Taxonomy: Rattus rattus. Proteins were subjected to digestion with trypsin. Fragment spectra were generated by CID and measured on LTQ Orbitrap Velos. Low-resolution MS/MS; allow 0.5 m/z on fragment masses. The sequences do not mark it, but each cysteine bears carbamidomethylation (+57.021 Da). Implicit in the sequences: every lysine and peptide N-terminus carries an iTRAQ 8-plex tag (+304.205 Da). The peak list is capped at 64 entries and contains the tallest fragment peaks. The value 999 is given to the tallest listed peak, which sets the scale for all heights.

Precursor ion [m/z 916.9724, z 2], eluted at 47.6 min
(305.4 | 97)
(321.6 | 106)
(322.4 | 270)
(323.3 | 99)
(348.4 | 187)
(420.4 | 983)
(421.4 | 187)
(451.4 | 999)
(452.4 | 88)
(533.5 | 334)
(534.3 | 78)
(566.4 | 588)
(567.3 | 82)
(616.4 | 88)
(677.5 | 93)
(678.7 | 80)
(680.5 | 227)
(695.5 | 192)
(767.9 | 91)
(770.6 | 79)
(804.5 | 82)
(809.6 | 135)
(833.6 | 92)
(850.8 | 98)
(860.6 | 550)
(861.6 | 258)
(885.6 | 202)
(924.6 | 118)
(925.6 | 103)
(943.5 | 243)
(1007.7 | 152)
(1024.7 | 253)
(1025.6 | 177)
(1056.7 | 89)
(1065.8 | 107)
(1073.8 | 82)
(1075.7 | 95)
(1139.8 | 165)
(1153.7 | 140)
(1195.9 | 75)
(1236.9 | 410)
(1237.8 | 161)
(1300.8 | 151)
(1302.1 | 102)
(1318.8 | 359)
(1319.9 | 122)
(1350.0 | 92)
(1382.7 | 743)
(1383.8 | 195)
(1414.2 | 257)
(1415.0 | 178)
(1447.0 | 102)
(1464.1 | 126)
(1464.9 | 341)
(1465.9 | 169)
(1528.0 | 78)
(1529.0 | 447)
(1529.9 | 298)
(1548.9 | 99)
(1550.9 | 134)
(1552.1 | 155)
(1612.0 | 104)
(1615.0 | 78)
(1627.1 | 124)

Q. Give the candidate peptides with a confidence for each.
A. DIM[Oxidation]EDTIEDK (very strong)

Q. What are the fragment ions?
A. 451.4 (y1), 566.4 (y2), 695.5 (y3), 1024.7 (y6), 1153.7 (y7), 1300.8 (y8), 420.4 (b1), 533.5 (b2), 680.5 (b3), 809.6 (b4), 924.6 (b5), 1382.7 (b9), 677.5 (y3-H2O), 421.4 (b1 13C), 452.4 (y1 13C), 534.3 (b2 13C), 567.3 (y2 13C), 1383.8 (b9 13C)